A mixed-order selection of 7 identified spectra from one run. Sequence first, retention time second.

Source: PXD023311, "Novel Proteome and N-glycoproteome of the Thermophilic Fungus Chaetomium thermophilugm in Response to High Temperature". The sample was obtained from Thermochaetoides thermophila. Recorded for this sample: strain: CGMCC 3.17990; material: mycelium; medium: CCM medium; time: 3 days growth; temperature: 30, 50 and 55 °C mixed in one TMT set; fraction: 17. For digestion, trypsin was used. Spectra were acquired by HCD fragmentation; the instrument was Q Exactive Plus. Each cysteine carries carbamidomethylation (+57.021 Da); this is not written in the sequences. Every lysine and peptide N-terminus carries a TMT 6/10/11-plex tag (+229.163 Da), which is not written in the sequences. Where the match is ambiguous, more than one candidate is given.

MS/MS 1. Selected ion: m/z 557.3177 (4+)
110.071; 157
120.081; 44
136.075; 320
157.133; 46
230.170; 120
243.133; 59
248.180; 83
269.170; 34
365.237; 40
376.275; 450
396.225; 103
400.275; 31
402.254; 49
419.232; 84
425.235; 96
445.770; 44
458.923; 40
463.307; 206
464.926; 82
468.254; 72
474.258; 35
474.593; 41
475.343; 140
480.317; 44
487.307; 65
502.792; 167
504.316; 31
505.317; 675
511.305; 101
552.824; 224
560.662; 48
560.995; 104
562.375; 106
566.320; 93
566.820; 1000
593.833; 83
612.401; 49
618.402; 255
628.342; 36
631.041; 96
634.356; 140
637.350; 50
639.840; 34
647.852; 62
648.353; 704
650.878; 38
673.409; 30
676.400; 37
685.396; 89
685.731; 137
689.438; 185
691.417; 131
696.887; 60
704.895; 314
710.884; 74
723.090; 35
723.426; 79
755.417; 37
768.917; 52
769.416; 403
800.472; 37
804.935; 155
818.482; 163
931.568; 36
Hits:
  KSESNQYLEAIEK (high)
Identified fragments:
imm Y: 136.075
cleaved tag: 230.170
int(LE): 243.133
y1: 376.275
b3 2+: 402.254
b4 2+: 445.770
y2-H2O: 487.307
b5 2+: 502.792
y2: 505.317
b6 2+: 566.820
y3: 618.402
b7-NH3 2+: 639.840
b7 2+: 648.353
y4: 689.438
b8 2+: 704.895
b9 2+: 769.416
y5-H2O: 800.472
b10 2+: 804.935
y5: 818.482
y6: 931.568
RT (min): 20.7

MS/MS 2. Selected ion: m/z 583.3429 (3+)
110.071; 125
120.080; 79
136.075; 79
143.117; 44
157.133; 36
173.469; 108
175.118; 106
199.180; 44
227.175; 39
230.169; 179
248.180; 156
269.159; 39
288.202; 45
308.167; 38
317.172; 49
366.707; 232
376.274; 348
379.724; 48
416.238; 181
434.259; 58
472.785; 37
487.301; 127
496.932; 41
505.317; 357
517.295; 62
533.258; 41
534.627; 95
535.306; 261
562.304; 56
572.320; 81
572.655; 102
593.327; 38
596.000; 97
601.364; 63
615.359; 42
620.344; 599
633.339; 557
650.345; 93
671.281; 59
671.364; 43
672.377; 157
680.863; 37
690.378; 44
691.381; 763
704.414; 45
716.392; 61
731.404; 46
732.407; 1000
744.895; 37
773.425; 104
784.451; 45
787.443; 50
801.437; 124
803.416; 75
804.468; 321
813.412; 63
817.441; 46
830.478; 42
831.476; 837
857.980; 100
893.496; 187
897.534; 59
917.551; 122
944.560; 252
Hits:
  SGSTAVVLLADEK (high)
Identified fragments:
int(LL-CO): 199.180
int(LL): 227.175
cleaved tag: 230.169
y1: 376.274
y2: 505.317
b4: 562.304
y3: 620.344
b5: 633.339
y4: 691.381
a6: 704.414
b6: 732.407
y5-NH3: 787.443
y5: 804.468
b7: 831.476
y6: 917.551
b8: 944.560
RT (min): 24.3

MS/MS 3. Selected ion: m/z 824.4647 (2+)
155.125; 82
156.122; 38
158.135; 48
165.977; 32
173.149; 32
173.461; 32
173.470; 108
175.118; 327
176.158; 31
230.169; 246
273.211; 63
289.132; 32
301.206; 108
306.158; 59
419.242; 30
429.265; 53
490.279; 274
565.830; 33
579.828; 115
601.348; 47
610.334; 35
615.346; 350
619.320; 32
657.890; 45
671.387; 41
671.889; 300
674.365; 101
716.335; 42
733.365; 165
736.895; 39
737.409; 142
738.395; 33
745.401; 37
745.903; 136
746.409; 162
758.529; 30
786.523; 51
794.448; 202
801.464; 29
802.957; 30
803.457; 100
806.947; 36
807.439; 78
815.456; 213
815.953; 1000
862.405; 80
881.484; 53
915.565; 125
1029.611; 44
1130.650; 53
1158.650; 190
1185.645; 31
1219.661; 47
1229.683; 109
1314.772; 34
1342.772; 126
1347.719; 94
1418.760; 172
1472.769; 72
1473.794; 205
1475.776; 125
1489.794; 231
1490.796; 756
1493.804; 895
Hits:
  AQKENEAIMR (high)
Identified fragments:
y1: 175.118
cleaved tag: 230.169
a1: 273.211
y2-NH3: 289.132
b1: 301.206
y2: 306.158
y3: 419.242
b2: 429.265
y4: 490.279
b6 2+: 579.828
int(KEN): 601.348
y8 2+: 610.334
b7 2+: 615.346
y5: 619.320
b8 2+: 671.889
y9 2+: 674.365
y6-NH3: 716.335
y6: 733.365
b9 2+: 737.409
a3: 758.529
b3: 786.523
precursor-H2O 2+: 815.456
precursor-NH3 2+: 815.953
y7: 862.405
b4: 915.565
b5: 1029.611
a6: 1130.650
b6: 1158.650
y8: 1219.661
b7: 1229.683
a8: 1314.772
b8: 1342.772
y9: 1347.719
RT (min): 11.0

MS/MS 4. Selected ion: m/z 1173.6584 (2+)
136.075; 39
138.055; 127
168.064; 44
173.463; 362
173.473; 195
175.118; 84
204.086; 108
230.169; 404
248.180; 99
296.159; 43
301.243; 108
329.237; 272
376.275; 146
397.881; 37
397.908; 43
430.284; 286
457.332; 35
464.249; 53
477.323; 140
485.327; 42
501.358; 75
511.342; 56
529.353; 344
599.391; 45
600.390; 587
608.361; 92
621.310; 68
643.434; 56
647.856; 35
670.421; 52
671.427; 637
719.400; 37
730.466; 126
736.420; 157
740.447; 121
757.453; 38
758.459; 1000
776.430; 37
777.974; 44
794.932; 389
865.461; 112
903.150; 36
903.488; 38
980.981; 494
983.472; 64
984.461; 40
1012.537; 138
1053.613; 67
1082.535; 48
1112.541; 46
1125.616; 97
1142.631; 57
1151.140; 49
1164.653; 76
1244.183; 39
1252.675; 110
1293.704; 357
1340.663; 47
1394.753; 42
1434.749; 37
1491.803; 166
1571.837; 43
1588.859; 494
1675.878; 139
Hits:
  VTVAASPPTPALFEQMTK (high)
Identified fragments:
cleaved tag: 230.169
int(PPT): 296.159
a1: 301.243
b1: 329.237
y1: 376.275
b2: 430.284
int(PPTPA): 464.249
y2: 477.323
a3: 501.358
b3-H2O: 511.342
b3: 529.353
b4: 600.390
y3: 608.361
a5: 643.434
b5: 671.427
y4-NH3: 719.400
a6: 730.466
y4: 736.420
b6-H2O: 740.447
b6: 758.459
y12 2+: 794.932
y5: 865.461
y6: 1012.537
b9: 1053.613
y7: 1125.616
precursor-H2O 2+: 1164.653
y9: 1293.704
y10: 1394.753
y11: 1491.803
y12-NH3: 1571.837
y12: 1588.859
y13: 1675.878
RT (min): 30.9

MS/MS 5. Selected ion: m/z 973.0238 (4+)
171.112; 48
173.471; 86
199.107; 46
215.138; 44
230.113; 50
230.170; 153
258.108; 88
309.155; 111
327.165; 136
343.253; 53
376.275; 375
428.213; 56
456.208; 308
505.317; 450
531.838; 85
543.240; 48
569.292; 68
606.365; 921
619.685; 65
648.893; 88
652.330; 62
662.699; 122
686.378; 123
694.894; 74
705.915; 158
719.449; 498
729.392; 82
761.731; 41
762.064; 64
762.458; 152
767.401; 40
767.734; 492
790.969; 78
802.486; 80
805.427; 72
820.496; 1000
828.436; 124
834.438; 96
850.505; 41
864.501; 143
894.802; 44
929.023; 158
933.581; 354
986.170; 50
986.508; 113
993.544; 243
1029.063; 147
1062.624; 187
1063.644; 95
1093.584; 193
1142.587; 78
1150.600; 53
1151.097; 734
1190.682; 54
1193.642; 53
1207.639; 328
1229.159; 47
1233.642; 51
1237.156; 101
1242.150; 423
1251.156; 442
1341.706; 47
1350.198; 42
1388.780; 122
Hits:
  LFTNKPHNLGFEEAEDLSPTQEITLTEK (high)
Identified fragments:
int(LG): 171.112
int(PT): 199.107
int(IT): 215.138
int(TQ): 230.113
cleaved tag: 230.170
int(QE): 258.108
int(PTQ-H2O): 309.155
int(PTQ): 327.165
b1: 343.253
y1: 376.275
int(PTQE): 456.208
y2: 505.317
b5 2+: 531.838
int(PTQEI): 569.292
y3: 606.365
b12 3+: 619.685
b7 2+: 648.893
b13 3+: 662.699
b14 3+: 686.378
y10 2+: 694.894
b8 2+: 705.915
y4: 719.449
b15 3+: 729.392
b9 2+: 762.458
b16 3+: 767.734
b10 2+: 790.969
y5-H2O: 802.486
b17 3+: 805.427
y5: 820.496
b18 3+: 834.438
b11 2+: 864.501
b12 2+: 929.023
y6: 933.581
b22 3+: 986.170
b22 3+ isotope: 986.508
b13 2+: 993.544
b14 2+: 1029.063
y7: 1062.624
b15 2+: 1093.584
b16-NH3 2+: 1142.587
b16 2+: 1151.097
y8: 1190.682
b17 2+: 1207.639
b18-H2O 2+: 1242.150
b18 2+: 1251.156
b20 2+: 1350.198
y10: 1388.780
RT (min): 27.7

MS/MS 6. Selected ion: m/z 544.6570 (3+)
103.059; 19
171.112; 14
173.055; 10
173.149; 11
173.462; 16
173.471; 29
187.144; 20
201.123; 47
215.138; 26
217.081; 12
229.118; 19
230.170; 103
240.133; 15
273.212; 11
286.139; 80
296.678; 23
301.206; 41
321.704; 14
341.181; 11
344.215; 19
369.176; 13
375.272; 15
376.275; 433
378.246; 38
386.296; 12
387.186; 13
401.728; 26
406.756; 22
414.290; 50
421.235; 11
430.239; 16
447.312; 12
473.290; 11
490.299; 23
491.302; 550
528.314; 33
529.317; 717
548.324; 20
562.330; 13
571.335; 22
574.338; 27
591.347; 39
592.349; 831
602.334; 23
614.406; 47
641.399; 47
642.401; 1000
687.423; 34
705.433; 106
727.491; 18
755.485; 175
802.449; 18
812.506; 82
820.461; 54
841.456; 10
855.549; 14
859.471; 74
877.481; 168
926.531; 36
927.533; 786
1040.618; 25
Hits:
  AIDILGDLTDK (high)
Identified fragments:
int(LG): 171.112
int(GD): 173.055
int(LT-CO): 187.144
int(ID-CO): 201.123
int(LT): 215.138
int(TD): 217.081
int(ID): 229.118
cleaved tag: 230.170
a1: 273.212
int(LGD): 286.139
y3 2+: 296.678
b1: 301.206
y4-H2O 2+: 344.215
y1: 376.275
a2: 386.296
int(GDLT): 387.186
y5-H2O 2+: 401.728
b2: 414.290
y6-H2O 2+: 430.239
y2-H2O: 473.290
y2: 491.302
b3: 529.317
y3-H2O: 574.338
y3: 592.349
a4: 614.406
b4: 642.401
y4-H2O: 687.423
y4: 705.433
a5: 727.491
b5: 755.485
y5-H2O: 802.449
b6: 812.506
y5: 820.461
y6-H2O: 859.471
y6: 877.481
b7: 927.533
b8: 1040.618
RT (min): 32.9

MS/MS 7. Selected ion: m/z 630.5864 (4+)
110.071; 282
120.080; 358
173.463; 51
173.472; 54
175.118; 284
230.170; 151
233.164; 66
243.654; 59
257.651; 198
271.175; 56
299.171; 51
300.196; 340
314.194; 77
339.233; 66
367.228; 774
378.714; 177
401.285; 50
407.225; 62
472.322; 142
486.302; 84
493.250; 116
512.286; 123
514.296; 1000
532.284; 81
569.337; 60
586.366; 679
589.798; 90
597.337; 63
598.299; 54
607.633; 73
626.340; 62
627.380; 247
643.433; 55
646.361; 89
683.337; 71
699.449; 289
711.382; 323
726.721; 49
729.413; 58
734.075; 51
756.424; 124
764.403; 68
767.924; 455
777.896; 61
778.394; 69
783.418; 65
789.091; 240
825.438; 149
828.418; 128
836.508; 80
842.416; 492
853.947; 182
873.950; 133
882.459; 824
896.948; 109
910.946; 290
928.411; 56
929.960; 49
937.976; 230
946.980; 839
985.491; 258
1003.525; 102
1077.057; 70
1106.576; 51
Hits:
  HFIEGGDLGNREEHINALIR (high)
Identified fragments:
imm H: 110.071
imm F: 120.080
y1: 175.118
cleaved tag: 230.170
b2 2+: 257.651
y2-NH3: 271.175
int(INA): 299.171
b3 2+: 314.194
a1: 339.233
b1: 367.228
b4 2+: 378.714
y3: 401.285
b5 2+: 407.225
y4: 472.322
a2: 486.302
b7 2+: 493.250
y13 3+: 512.286
b2: 514.296
y5-NH3: 569.337
y5: 586.366
b14 3+: 607.633
b3: 627.380
b16 3+: 683.337
y6: 699.449
y12 2+: 711.382
b4: 756.424
y13 2+: 767.924
b12 2+: 777.896
b12 2+ isotope: 778.394
y14 2+: 825.438
y7: 836.508
b13 2+: 842.416
y15 2+: 853.947
y16-NH3 2+: 873.950
y16 2+: 882.459
b14 2+: 910.946
y17-H2O 2+: 937.976
y17 2+: 946.980
b7: 985.491
y18 2+: 1003.525
y19 2+: 1077.057
RT (min): 18.8